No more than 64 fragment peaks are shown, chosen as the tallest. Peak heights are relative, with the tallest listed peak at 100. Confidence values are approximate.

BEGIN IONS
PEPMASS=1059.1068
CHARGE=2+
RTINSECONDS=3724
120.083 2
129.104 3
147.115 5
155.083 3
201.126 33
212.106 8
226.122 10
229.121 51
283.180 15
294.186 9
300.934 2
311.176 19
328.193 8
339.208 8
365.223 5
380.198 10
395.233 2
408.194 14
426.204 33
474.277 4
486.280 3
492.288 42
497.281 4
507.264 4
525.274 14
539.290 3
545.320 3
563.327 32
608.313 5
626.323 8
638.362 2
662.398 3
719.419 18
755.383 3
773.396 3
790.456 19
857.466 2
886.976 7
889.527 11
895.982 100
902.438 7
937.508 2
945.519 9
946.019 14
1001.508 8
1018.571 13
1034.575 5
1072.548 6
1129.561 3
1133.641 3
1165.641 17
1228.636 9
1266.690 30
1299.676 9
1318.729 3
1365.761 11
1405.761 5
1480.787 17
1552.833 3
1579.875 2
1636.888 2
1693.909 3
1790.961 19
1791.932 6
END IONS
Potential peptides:
- LLPQLFSGQVSQNGGLIAFK (confidence 0.90)
Mods: none | Bond coverage: 9 of 19 | Measured neutral mass: 2116.199 Da
What each peak is:
946.019,y18++
294.186,y2
1034.575,y10
365.223,y3
1405.761,y14
147.115,y1
1552.833,y15
1318.729,y13
1133.641,y11
129.104,y1-H2O
120.083,imm. F
937.508,y18-NH3++
Likely co-fragmented peptide: DIVPGGVDVTFEVAGVAPTFK, 2+, precursor 1059.58. Ions: b2 229.121, b3 328.193, y3 395.233, y4 492.288, b6 539.290, y5 563.327, b7 638.362, y6 662.398, y7 719.419, y8 790.456, y9 889.527, y10 1018.571, y11 1165.641, y12 1266.690, y13 1365.761, y14 1480.787, y16 1636.888, y17 1693.909, y18 1790.961

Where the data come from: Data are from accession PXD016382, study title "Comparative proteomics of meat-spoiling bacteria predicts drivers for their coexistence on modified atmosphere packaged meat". Conditions of this sample: material: bacterial cells; medium: meat simulation medium; time: exponential growth phase. The digestion used trypsin. Note that the data were acquired on Q Exactive HF-X with HCD fragmentation.